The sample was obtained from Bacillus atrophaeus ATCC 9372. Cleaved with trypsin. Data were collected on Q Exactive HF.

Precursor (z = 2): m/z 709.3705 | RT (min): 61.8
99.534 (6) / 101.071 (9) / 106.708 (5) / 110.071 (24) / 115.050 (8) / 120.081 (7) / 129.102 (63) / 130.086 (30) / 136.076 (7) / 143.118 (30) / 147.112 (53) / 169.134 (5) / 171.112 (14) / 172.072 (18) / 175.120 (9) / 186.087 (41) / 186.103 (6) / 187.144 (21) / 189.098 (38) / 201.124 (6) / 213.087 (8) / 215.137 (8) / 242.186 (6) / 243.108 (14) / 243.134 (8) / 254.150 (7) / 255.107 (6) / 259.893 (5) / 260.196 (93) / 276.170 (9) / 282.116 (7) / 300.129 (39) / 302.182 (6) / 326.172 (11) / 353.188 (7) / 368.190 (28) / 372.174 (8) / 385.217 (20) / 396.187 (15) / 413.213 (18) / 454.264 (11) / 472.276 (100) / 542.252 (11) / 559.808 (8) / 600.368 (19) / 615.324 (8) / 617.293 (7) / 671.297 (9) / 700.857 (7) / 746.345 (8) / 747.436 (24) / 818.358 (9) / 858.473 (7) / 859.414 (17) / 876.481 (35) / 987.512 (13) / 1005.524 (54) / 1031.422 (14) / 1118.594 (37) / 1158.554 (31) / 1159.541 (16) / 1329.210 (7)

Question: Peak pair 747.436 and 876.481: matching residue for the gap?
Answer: For a gap of 129.045, the match is glutamate (E), with residue mass 129.043.

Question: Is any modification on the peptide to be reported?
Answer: None to report.

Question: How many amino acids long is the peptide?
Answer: Peptide length = 13 residues.

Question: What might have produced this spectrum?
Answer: GGGQLEEFKPDIK
Match confidence: 99%

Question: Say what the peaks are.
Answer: 101.071 is Imm-Q, 115.050 is b2, 120.081 is Imm-F, 129.102 is y1-H2O, 130.086 is y1-NH3, 147.112 is y1, 172.072 is b3, 186.087 is int(GQ), 213.087 is int(PD), 215.137 is int(LE-CO), 242.186 is y2-H2O, 243.108 is int(GGQ), 243.134 is int(LE), 260.196 is y2, 276.170 is int(FK), 282.116 is b4-H2O, 300.129 is b4, 326.172 is int(PDI), 372.174 is int(LEE), 385.217 is a5, 396.187 is b5-NH3, 413.213 is b5, 454.264 is y4-H2O, 472.276 is y4, 542.252 is b6, 559.808 is y9 2+, 600.368 is y5, 615.324 is y10-NH3 2+, 671.297 is b7, 700.857 is precursor-NH3 2+, 747.436 is y6, 818.358 is b8, 858.473 is y7-H2O, 876.481 is y7, 987.512 is y8-H2O, 1005.524 is y8, 1118.594 is y9